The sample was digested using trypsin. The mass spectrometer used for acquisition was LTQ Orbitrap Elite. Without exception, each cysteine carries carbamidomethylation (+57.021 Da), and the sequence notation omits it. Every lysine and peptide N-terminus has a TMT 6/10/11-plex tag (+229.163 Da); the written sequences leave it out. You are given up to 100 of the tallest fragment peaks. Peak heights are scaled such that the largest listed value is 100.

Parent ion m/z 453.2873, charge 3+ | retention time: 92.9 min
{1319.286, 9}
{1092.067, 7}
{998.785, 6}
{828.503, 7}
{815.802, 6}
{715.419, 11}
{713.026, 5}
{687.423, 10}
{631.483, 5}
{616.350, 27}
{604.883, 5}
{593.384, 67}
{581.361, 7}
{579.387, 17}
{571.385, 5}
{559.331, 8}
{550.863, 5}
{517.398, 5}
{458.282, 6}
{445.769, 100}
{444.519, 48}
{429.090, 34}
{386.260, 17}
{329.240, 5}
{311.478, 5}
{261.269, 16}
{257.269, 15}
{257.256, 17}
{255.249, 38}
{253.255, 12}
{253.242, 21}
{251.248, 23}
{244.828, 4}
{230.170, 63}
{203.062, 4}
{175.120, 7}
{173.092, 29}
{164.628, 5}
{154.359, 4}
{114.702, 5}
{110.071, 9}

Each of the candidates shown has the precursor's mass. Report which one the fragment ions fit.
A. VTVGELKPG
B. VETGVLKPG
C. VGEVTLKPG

Answer: B
Matched fragment ions of the b and y series: 5 for A, 8 for B and 6 for C.

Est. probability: 0.99
Assigned peaks: y2 = 173.092, cleaved tag = 230.170, b1 = 329.240, b2 = 458.282, b3 = 559.331, b7^2+ = 593.384, b4 = 616.350, a5 = 687.423, b5 = 715.419, b6 = 828.503